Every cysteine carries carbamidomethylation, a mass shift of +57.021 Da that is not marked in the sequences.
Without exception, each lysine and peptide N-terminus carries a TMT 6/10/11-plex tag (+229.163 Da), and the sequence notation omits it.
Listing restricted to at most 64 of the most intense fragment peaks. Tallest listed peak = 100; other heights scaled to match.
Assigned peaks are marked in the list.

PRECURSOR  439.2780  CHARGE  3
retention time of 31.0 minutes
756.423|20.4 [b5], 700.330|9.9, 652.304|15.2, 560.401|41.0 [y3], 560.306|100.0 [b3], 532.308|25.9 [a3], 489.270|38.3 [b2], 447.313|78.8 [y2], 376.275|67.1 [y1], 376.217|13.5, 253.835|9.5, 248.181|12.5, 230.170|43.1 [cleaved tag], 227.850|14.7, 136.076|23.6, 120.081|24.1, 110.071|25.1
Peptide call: VCAPVLAK - secure
Elemental formula: C54[13C]8H108N12[15N]2O14S
Calculated monoisotopic mass: 1314.8099 Da
Intensity explained: 74%
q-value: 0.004
Protein's organism: Homo sapiens
Observed mass: 1314.812 Da

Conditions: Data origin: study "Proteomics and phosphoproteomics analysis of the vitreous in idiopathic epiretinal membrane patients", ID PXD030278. Species: Homo sapiens. Sample conditions: material: vitreous humor. For digestion, trypsin was used. The instrument in this experiment was Orbitrap Exploris 480; ions were fragmented by HCD.